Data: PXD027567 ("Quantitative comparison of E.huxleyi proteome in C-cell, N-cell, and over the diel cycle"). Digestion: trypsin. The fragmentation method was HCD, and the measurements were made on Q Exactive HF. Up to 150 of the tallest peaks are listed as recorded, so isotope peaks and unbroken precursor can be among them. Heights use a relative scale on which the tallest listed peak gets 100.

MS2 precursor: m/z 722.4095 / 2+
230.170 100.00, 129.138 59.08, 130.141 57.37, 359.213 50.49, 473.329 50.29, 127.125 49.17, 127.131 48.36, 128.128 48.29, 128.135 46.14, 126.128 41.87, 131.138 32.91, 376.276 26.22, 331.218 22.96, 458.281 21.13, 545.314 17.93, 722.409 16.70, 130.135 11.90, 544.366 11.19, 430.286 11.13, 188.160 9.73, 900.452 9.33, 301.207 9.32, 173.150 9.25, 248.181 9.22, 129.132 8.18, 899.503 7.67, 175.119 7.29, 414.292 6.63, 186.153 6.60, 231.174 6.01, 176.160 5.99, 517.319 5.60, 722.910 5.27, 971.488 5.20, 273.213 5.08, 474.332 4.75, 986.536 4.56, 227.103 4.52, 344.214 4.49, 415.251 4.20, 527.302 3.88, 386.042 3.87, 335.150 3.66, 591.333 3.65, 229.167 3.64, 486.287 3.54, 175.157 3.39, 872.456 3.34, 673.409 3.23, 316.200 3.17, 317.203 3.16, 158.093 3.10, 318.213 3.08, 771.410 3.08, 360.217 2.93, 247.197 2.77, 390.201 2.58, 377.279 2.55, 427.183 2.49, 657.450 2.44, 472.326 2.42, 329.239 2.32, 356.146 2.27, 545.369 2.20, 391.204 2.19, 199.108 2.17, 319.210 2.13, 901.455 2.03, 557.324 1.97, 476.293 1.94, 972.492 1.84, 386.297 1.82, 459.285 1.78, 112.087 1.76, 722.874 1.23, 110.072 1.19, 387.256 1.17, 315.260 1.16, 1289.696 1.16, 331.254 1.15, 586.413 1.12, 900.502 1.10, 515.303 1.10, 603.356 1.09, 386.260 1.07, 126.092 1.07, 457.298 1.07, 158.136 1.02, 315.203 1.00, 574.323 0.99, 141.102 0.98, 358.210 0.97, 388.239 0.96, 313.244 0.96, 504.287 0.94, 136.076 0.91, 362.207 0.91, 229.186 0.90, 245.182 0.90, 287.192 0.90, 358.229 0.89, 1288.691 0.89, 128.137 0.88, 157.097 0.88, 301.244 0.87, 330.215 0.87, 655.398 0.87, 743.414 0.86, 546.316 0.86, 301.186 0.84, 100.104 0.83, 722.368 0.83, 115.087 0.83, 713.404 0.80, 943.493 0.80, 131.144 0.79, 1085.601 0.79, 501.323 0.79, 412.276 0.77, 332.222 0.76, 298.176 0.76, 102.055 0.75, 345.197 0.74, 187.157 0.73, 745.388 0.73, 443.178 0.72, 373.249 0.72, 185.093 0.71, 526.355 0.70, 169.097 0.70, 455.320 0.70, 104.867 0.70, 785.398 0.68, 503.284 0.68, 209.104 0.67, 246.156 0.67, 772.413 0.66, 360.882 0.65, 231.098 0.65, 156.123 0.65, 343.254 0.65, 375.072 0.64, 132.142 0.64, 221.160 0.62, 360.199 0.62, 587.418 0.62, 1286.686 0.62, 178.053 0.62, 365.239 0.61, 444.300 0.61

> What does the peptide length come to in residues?
It contains 9 residues.

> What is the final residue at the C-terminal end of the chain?
Lysine (K).

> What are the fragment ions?
376.276	y1 +K(tmt)
473.329	y2 +P
544.366	y3 +A
673.409	y4 +E
899.503	y6 +PE
986.536	y7 +S
1085.601	y8 +V
359.213	b1 +(tmt)-E
458.281	b2 +V
545.314	b3 +S
771.410	b5 +PE
900.452	b6 +E
971.488	b7 +A
455.320	y2-H2O
526.355	y3-H2O
655.398	y4-H2O
527.302	b3-H2O
331.218	a1
430.286	a2
517.319	a3
743.414	a5
872.456	a6
943.493	a7
713.404	p-H2O 2+
722.409	p 2+
141.102	int AP-CO
157.097	int SP-CO
169.097	int AP
185.093	int SP
199.108	int PE-CO
227.103	int PE
356.146	int PEE
427.183	int PEEA
443.178	int SPEE
102.055	imm E
230.170	intact tag
126.128	tag reporter
127.125	tag reporter
127.131	tag reporter
128.128	tag reporter
128.135	tag reporter
128.137	tag reporter
129.132	tag reporter
129.138	tag reporter
130.135	tag reporter
130.141	tag reporter
131.138	tag reporter
131.144	tag reporter
132.142	tag reporter isotope
231.174	intact tag isotope
332.222	a1 isotope
360.217	b1 isotope
377.279	y1 isotope
459.285	b2 isotope
474.332	y2 isotope
545.369	y3 isotope
546.316	b3 isotope
722.910	p 2+ isotope
772.413	b5 isotope
900.502	y6 isotope
901.455	b6 isotope
972.492	b7 isotope

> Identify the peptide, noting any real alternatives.
(tmt)-EVSPEEAPK(tmt) (0.99)

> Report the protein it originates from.
Helicase ATP-binding domain-containing protein (EHUX00137_LOCUS39184, A0A7S3TIW1), residues 352 to 360 (shared; other genes: 1).

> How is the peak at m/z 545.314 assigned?
You are looking at b3 at m/z 545.314, which corresponds to the first 3 residues (EVS), charge 1+.